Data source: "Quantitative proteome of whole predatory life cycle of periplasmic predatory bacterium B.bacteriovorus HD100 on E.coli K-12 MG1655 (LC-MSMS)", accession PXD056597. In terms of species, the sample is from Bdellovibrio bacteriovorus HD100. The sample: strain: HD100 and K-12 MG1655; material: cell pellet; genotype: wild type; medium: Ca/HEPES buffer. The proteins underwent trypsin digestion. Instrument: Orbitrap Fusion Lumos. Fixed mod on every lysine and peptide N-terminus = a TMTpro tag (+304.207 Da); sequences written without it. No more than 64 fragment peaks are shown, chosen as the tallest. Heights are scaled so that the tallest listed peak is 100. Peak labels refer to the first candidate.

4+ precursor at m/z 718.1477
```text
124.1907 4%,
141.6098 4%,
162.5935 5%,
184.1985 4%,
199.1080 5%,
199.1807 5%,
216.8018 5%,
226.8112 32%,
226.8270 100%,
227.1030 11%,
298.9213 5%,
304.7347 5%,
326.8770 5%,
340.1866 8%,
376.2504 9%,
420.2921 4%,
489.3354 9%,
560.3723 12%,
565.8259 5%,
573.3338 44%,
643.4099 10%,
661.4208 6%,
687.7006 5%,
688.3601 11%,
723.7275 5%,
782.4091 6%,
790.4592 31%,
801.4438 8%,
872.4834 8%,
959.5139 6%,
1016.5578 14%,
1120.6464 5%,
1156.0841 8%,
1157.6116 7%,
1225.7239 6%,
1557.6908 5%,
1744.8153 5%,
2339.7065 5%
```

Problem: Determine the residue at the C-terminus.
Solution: That is arginine (R).

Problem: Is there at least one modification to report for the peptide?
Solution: No modification to report.

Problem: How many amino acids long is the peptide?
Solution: It has 24 residues.

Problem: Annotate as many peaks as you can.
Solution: 573.3338: y5 | 688.3601: y6 | 801.4438: y7 | 872.4834: y8 | 959.5139: y9 | 1157.6116: y11 | 376.2504: b1 | 489.3354: b2 | 560.3723: b3 | 661.4208: b4 | 790.4592: b5 | 1016.5578: b7 | 643.4099: b4-H2O | 199.1080: int PT | 227.1030: int EP | 340.1866: int PEI

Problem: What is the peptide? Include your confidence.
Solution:
#1 ALATEPEILLLDEPTSALDPISTR - confident, 99%

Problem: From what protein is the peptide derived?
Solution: Phosphate import ATP-binding protein PstB (pstB, Q6MMH0), residues 165 to 188.

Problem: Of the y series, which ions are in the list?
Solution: y5, y6, y7, y8, y9 and y11.